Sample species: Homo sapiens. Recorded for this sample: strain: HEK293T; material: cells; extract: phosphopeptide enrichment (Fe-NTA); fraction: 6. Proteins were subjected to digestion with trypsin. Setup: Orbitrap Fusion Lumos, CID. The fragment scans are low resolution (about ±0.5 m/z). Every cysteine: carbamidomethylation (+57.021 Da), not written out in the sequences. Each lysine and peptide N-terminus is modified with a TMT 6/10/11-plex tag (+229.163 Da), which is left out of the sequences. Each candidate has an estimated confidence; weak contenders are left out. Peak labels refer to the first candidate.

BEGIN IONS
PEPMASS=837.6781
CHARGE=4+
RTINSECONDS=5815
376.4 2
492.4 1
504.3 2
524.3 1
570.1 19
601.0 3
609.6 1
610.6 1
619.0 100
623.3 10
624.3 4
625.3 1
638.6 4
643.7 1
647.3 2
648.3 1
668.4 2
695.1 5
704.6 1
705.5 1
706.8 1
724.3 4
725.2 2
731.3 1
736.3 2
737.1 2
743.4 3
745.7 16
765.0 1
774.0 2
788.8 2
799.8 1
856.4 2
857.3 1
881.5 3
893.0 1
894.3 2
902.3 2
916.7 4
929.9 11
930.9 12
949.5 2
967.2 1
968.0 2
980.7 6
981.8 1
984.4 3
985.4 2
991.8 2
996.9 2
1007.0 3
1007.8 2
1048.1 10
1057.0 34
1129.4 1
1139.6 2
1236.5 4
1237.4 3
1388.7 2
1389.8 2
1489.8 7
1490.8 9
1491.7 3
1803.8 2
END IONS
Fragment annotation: y1 376.4 | y8 1139.6 | y9 1236.5 | y9²⁺ 619.0 | y10²⁺ 668.4 | y15²⁺ 929.9 | y16²⁺ 980.7 | b5 743.4 | b6 856.4 | b7 984.4 | b11 1388.7 | b12 1489.8 | b12²⁺ 745.7 | b17²⁺ 1007.0 | b18²⁺ 1057.0 | y9-H3PO4²⁺ 570.1 | y12-H3PO4²⁺ 724.3 | b6 isotope 857.3 | b7 isotope 985.4 | y9 isotope 1237.4 | b11 isotope 1389.8
Peptide candidates:
  EAEALLQSM[Oxidation]GLTPESPIVPPPMS[Phospho]PSSK 0.95
Molecular formula: C138[13C]8H242N31[15N]2O49PS2; Precursor mass error: -0.4 ppm; Bond coverage: 9 of 26; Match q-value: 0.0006; Neutral mass: 3346.683 Da; Order not fixed by the main ion series: E1-L5, S8-L11, P13-I17, P20-S26